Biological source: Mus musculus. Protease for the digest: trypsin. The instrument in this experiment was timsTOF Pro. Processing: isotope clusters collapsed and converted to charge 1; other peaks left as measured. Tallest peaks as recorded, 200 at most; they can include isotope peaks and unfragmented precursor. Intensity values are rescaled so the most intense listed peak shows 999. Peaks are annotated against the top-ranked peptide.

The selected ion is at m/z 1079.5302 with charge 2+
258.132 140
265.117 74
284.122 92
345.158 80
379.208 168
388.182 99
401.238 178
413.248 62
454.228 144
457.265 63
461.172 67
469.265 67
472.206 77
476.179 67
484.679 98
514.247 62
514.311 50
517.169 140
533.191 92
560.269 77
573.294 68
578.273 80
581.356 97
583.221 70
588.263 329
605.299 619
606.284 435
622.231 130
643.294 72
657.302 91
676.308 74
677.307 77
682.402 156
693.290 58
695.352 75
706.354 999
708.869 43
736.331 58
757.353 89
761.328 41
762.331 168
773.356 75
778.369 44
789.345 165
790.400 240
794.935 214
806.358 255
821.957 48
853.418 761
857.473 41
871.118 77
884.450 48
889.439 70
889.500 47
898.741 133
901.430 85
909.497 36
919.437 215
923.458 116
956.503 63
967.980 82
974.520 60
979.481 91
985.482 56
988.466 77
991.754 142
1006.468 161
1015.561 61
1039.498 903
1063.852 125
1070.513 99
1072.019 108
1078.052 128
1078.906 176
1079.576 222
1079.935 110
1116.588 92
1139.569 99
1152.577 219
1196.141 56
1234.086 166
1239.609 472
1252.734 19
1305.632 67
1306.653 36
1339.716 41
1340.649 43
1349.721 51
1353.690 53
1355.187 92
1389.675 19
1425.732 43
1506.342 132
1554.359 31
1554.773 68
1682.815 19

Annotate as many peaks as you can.
y_3 379.208, y_5 605.299, y_6 706.354, y_7 853.418, y_8 1039.498, y_9 1152.577, y_10 1239.609, y_16 2+ 979.481, b_5 606.284, b_7 806.358, b_8 919.437, b_9 1006.468, b_11 1305.632, b_5-H2O 588.263, b_8-H2O 901.430, b_9-H2O 988.466, prec-H2O 2+ 1070.513, internal-PEG 284.122

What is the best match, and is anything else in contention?
EALYEEALSLWFTPEGFR, secure

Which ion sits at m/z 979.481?
m/z 979.481 is identified as y_16 2+, representing the last 16 residues (LYEEALSLWFTPEGFR), charge 2+.